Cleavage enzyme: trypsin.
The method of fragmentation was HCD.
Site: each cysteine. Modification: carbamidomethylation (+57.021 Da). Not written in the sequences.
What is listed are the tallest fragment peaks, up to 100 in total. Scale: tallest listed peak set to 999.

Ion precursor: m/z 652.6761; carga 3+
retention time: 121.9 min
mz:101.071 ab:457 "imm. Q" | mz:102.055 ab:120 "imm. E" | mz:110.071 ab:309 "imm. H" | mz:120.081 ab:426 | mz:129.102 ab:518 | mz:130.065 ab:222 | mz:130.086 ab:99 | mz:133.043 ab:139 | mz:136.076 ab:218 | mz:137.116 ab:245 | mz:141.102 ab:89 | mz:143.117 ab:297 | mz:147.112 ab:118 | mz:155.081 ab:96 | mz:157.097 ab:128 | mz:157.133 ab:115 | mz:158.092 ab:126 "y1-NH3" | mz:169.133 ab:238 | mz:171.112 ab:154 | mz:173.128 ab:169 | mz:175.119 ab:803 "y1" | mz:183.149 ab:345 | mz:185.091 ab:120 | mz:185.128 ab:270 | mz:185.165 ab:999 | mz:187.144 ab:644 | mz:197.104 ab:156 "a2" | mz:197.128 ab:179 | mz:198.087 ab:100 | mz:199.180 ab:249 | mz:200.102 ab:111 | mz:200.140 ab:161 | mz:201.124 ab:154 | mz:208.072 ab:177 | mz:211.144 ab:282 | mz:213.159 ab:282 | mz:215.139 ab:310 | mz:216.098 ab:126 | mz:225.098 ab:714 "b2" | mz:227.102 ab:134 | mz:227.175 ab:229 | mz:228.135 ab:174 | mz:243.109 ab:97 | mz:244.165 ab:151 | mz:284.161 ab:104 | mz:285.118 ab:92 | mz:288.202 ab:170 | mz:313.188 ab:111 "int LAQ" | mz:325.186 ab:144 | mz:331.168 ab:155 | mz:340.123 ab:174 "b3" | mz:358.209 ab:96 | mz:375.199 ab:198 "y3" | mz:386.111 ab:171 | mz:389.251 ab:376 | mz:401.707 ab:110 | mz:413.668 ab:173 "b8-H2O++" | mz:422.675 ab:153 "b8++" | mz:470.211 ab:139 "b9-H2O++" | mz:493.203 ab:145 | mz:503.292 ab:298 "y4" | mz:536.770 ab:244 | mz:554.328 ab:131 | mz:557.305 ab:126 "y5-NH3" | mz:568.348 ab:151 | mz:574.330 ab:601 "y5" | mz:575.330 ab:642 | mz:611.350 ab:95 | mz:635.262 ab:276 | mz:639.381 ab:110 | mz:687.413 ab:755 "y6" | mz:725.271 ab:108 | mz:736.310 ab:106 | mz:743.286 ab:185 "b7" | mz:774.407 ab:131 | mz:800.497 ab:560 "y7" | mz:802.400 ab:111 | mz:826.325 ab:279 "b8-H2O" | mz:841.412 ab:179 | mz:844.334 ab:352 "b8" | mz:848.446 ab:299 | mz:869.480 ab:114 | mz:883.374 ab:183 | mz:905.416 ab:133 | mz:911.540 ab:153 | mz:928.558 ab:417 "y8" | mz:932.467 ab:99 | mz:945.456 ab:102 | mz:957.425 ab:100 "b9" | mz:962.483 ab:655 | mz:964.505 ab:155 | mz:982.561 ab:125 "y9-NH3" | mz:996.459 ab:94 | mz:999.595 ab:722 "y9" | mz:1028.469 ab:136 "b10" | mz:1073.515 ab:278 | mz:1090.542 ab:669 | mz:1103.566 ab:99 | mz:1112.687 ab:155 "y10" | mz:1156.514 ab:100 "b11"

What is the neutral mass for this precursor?
The expression (m/z − 1.00728) × 3 evaluates to 1955.006 Da.

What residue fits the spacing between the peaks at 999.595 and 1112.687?
The gap is 113.092, which matches leucine or isoleucine (L/I), residue mass 113.084.

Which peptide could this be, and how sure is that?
{"SHDTTSNTLAQLLAKAER": "high, 99%"}
Likely co-fragmented peptide: LVQNCLWTLR (2+, m/z 651.85): b2 (213.16); y2 (288.20); y3 (389.25); y4 (575.33); y6 (848.45); y7 (962.48); y8 (1090.54)